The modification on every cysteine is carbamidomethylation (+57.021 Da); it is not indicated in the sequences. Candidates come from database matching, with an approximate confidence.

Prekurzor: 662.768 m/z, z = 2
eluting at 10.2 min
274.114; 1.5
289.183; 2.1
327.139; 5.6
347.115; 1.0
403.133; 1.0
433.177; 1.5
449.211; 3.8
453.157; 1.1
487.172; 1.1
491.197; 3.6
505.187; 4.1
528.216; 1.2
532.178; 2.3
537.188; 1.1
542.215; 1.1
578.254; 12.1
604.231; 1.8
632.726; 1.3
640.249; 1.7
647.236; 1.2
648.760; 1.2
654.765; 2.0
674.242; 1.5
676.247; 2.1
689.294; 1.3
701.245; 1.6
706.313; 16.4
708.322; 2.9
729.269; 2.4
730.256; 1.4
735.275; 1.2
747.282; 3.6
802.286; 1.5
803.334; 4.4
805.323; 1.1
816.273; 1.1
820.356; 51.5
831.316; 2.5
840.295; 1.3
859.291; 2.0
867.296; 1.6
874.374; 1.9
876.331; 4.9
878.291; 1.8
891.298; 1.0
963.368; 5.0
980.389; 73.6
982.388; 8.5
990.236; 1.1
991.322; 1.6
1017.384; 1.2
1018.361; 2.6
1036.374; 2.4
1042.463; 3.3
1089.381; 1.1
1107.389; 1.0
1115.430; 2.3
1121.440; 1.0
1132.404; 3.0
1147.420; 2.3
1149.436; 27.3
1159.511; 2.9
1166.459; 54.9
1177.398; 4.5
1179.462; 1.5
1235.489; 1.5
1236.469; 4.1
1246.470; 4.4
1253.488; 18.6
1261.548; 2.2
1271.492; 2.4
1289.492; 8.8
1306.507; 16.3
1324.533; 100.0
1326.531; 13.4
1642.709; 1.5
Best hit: ASWCNQECAAK
Confidence: 99%
Next best: -
PTMs: only the fixed ones
Formula: C53H81N17O19S2
Calculated monoisotopic mass: 1323.5336 Da
Matched intensity: 77%
Cleavages seen: 9 of 10
Species: Periconia digitata
Marked peaks: 289.183: y3, 449.211: y4, 578.254: y5, 706.313: y6, 820.356: y7, 980.389: y8, 1166.459: y9, 1253.488: y10, 505.187: b4, 747.282: b6, 876.331: b7, 1036.374: b8, 1107.389: b9, 689.294: y6-NH3, 803.334: y7-NH3, 963.368: y8-NH3, 1149.436: y9-NH3, 1235.489: y10-H2O, 1236.469: y10-NH3, 327.139: b3-H2O, 487.172: b4-H2O, 729.269: b6-H2O, 730.256: b6-NH3, 859.291: b7-NH3, 1018.361: b8-H2O, 1089.381: b9-H2O, 1324.533: prec, 274.114: internal SW, 347.115: internal WC, 403.133: internal CNQ, 532.178: internal CNQE

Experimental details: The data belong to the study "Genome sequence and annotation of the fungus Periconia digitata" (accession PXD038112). This sample is of Periconia digitata origin. Conditions of this sample: strain: Y3 (CNCM I-4278); material: mycelium. enzyme=trypsin. Data were collected on timsTOF Pro.